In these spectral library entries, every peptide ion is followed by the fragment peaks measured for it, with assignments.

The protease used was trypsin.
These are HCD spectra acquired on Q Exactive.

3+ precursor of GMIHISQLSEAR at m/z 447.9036
96.773: 21
96.779: 6
101.071: 25 imm. Q
102.055: 9 imm. E
104.053: 4 imm. M
110.072: 35 imm. H
112.087: 4 imm. R-NH3
113.071: 42
115.087: 9
120.081: 93
127.087: 13
129.102: 36
130.050: 11
130.065: 4
130.086: 10
132.102: 11
136.076: 41
141.102: 4
143.118: 28
147.076: 12
147.112: 18
155.081: 3
157.133: 9
158.092: 8 y1-NH3
159.076: 4
159.092: 4
161.074: 25 a2
166.061: 10
169.133: 12
171.112: 11
173.128: 13
175.119: 40 y1
181.096: 5
183.149: 10
185.128: 8
185.164: 18
187.108: 5
187.144: 4
189.069: 11 b2
189.086: 4
197.128: 13
199.071: 4
201.123: 18
211.143: 11
213.159: 5
215.085: 3
215.138: 8
217.082: 11
221.128: 10
223.155: 10
226.118: 12
246.156: 52 y2
249.123: 3
249.159: 5
251.150: 33
271.147: 10
277.155: 4
288.202: 4
320.167: 3 b6^2
361.025: 9
364.233: 13 internal-IHI
371.192: 5
375.197: 31 y3
418.227: 4
439.213: 17 b4
444.220: 3 y4-H2O
462.230: 100 y4
471.266: 4
541.799: 4
547.311: 3
552.298: 15 b5
569.288: 10
575.314: 34 y5
579.324: 4
598.815: 4
614.337: 4
617.358: 3
621.312: 8 b6-H2O
636.297: 4
639.330: 5 b6
651.342: 4
652.366: 4
656.352: 5
662.335: 16
663.296: 3
670.403: 12
671.349: 4 p^2
683.418: 8
684.407: 4
685.379: 9
686.350: 5 y6-NH3
699.395: 4
741.373: 5
749.365: 9 b7-H2O
767.384: 23 b7
773.380: 4 y7-NH3
790.402: 4 y7
886.458: 9 y8-NH3
903.486: 4 y8
942.501: 3
Conf.: 99%

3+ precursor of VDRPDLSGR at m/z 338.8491
72.082: 56 imm. V
74.061: 4
84.045: 6
84.081: 13
86.097: 100 imm. L/I
86.101: 1
87.056: 4
96.776: 10
101.071: 3
102.055: 6
110.071: 7
112.087: 3 imm. R-NH3
113.071: 1
115.087: 6
116.071: 1
120.072: 1
120.081: 86
120.088: 1
120.090: 2
128.107: 4
129.102: 21
130.086: 4
136.075: 5
141.102: 3
143.118: 7
147.113: 8
155.081: 4
157.133: 3
158.092: 6 y1-NH3
165.100: 12
166.086: 2
169.097: 6
171.112: 4
172.107: 1
173.092: 7
173.128: 96
173.140: 1
175.119: 23 y1
183.113: 4
186.124: 4
187.108: 8 a2
191.117: 3
193.097: 2
197.128: 2
201.123: 16
204.134: 11
213.087: 3
215.115: 3 y2-NH3
232.140: 10 y2
235.106: 6
240.134: 10 internal-LSG-H2O
253.093: 4
253.165: 4
255.108: 4
257.159: 1
258.145: 3 internal-LSG
272.134: 3
272.162: 1
283.177: 3
288.204: 1
301.188: 1
304.161: 2
305.182: 15
311.171: 12
312.167: 7
319.171: 12 y3
322.670: 2 y6^2
329.193: 58
371.199: 1 b3
379.207: 1
391.716: 2 y7-H2O^2
396.222: 3
400.721: 18 y7^2
419.187: 5
432.253: 6 y4
434.237: 1
447.272: 5
449.227: 3 y8-H2O^2
457.276: 4
458.178: 1
458.235: 57 y8^2
462.251: 6
467.260: 4
469.276: 4
475.287: 51
477.289: 1
482.271: 2 internal-RPDL
484.214: 4 internal-DRPD
505.278: 4
507.271: 3
540.311: 9
547.291: 5
561.301: 1
562.297: 9
564.287: 8
565.282: 1
579.288: 2
583.283: 10 b5
644.331: 7 y6
785.424: 1
Conf.: 99%

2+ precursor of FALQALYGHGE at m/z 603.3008
84.045: 9 imm. E-H2O
84.081: 2
86.097: 100 imm. L/I
87.056: 2
96.773: 11
96.779: 3
101.071: 15 imm. Q
102.055: 2 imm. E
110.071: 9 imm. H
117.102: 18
120.072: 2
120.081: 82 imm. F
129.102: 9
130.086: 2
131.118: 14
136.075: 6 imm. Y
147.113: 3
148.060: 4 y1
157.133: 7 internal-AL-CO
159.091: 5
159.113: 4
171.113: 2
175.118: 4
183.112: 4
185.127: 6 internal-AL
185.164: 4
191.118: 49 a2
194.080: 5
195.087: 10 internal-GH
200.102: 4 internal-QA
200.139: 5
201.123: 4
204.134: 10
211.107: 13
213.159: 2
215.138: 2
219.112: 93 b2
225.122: 6
227.103: 2
228.134: 33
229.116: 2
229.155: 3
242.149: 35 internal-LQ
268.165: 2
287.175: 5
296.160: 2
313.186: 17 internal-ALQ
317.217: 5
332.196: 18 b3
341.181: 2
342.140: 30 y3
347.168: 2
349.223: 10
358.149: 6 internal-YGH
364.125: 12
376.220: 5
381.149: 2 y4-H2O
384.222: 5 internal-ALQA
399.162: 30 y4
401.180: 2
403.234: 2
415.170: 2 internal-YGHG
418.205: 2
428.702: 10 y8-H2O^2
430.301: 2
443.233: 5
460.253: 6 b4
471.233: 6 internal-LYGH
485.735: 3 y9-NH3^2
494.241: 2
514.273: 10
531.291: 7 b5
542.272: 7
543.799: 2
544.212: 2 y5-H2O
562.225: 39 y5
599.288: 4
653.303: 2
657.297: 4 y6-H2O
658.285: 2
660.334: 2
670.330: 5
675.308: 30 y6
687.371: 2
688.379: 4
715.441: 2
728.337: 7 y7-H2O
746.345: 65 y7
783.401: 2
829.473: 4
839.359: 2
856.387: 7 y8-H2O
857.377: 27 y8-NH3
874.401: 21 y8
975.493: 2
976.547: 15
977.547: 17
978.538: 8
987.489: 19 y9
1058.516: 6 y10
Conf.: 99%

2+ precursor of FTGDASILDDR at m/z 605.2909
87.712: 1
96.776: 6
106.822: 2
106.829: 4
106.940: 2
118.057: 1
120.081: 85 imm. F
131.082: 1 internal-TG-CO
159.077: 3 internal-TG
159.092: 1
175.119: 14 y1
176.107: 47
176.120: 1 y1 13C
186.091: 4
203.118: 2
221.128: 79 a2
231.113: 8 b2-H2O
244.091: 1 internal-GDA
249.123: 38 b2
273.120: 1 y2-NH3
274.103: 8 internal-TGD
288.134: 10 b3-H2O
290.145: 12 y2
306.143: 1 b3
345.140: 8 internal-TGDA
403.159: 2 b4-H2O
419.189: 10
421.171: 9 b4
447.184: 1
464.216: 3 a5
474.199: 3 b5-H2O
492.209: 1 b5
515.246: 1
531.756: 1 y10^2
532.272: 23
596.284: 4 p-H2O^2
631.339: 20 y5
660.298: 1
718.372: 40 y6
789.408: 31 y7
904.435: 14 y8
943.449: 3 y9-H2O
961.457: 100 y9
1044.490: 1 y10-H2O
1059.533: 1
1062.503: 23 y10
1072.480: 4
Conf.: 99%

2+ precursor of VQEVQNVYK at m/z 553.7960
84.045: 14 imm. E-H2O
84.081: 16 imm. K-NH3
86.097: 100
89.071: 11
96.775: 31
101.071: 29 imm. Q
102.055: 14 imm. E
110.072: 16
115.087: 5
117.102: 40
120.081: 16
129.065: 6
129.102: 36 y1-H2O
130.050: 4
130.086: 17 y1-NH3
136.076: 18 imm. Y
143.118: 17
147.112: 22 y1
148.060: 4
155.117: 4
157.097: 5
159.113: 13
171.113: 5
173.092: 9
173.129: 6
175.119: 16
183.113: 9
185.164: 18
186.123: 4
187.071: 10
187.107: 15
187.144: 19
193.097: 6
194.081: 5
197.128: 14
200.139: 12 a2
201.086: 12
201.123: 16
211.107: 28 b2-NH3
213.159: 15
215.138: 12
228.134: 54 b2
230.113: 4
237.123: 12
238.126: 13
240.134: 10
242.149: 4
243.132: 5
250.118: 4
258.108: 10
265.118: 20
266.122: 22
272.160: 4
278.115: 13
286.139: 4
300.154: 5
310.176: 17 y2
311.171: 5
312.154: 16
314.171: 4
314.206: 6
315.209: 11
335.136: 19
340.149: 16 b3-NH3
341.150: 20
353.149: 4
356.193: 6
357.175: 14 b3
361.220: 4
383.192: 45
384.191: 5
409.243: 4 y3
422.207: 4
427.263: 4
440.216: 10
455.265: 5
471.217: 5 internal-EVQN
482.258: 10
495.257: 26 y8-H2O^2
523.284: 12 y4
525.311: 4
535.291: 4
536.279: 11
544.274: 5
570.285: 12
629.359: 12
634.325: 6 y5-NH3
651.343: 20 y5
658.818: 4
675.316: 5
681.320: 6 b6-NH3
714.351: 5
731.365: 4
732.373: 5
750.419: 22 y6
832.446: 5
874.449: 5
879.458: 61 y7
891.446: 5
990.487: 18 y8-NH3
Conf.: 99%